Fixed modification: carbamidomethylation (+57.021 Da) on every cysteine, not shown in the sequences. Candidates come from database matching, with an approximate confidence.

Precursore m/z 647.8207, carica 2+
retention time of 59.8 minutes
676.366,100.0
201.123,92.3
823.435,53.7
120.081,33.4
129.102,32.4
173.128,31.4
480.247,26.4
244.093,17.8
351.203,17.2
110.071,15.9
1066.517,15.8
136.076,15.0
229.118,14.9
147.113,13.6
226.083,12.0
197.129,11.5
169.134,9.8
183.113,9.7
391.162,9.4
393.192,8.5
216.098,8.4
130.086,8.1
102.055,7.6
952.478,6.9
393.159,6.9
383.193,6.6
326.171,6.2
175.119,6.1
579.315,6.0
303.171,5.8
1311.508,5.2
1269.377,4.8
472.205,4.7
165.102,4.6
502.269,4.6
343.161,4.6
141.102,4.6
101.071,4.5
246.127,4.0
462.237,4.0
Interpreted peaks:
y1 +K: 147.113
y3 +GF: 351.203
y4 +E: 480.247
y5 +V: 579.315
y6 +P: 676.366
y7 +F: 823.435
y8 +E: 952.478
y9 +N: 1066.517
b2 +DL: 229.118
b3 +N: 343.161
b4 +E: 472.205
y1-H2O: 129.102
y1-NH3: 130.086
y4-H2O: 462.237
a2: 201.123
int PV-CO: 169.134
int PV: 197.129
int NE-CO: 216.098
int NE-H2O: 226.083
int NE: 244.093
int PVE: 326.171
int PVEG: 383.193
int NEF: 391.162
Imm-E: 102.055
Imm-F: 120.081
Interpretation: DLNEFPVEGFK
Confidence: 99%
Formula: C60H87N13O19
Calculated mass: 1293.6241 Da
Protein match: Putative ubiquitin-conjugating enzyme E2r (G4VB90)
Protein's organism: Schistosoma mansoni
Measured neutral mass: 1293.627 Da

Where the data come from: Organism: Schistosoma mansoni. Conditions of this sample: material: esophageal fragment; time: adult, 45 days after mouse infection. Protease used: trypsin.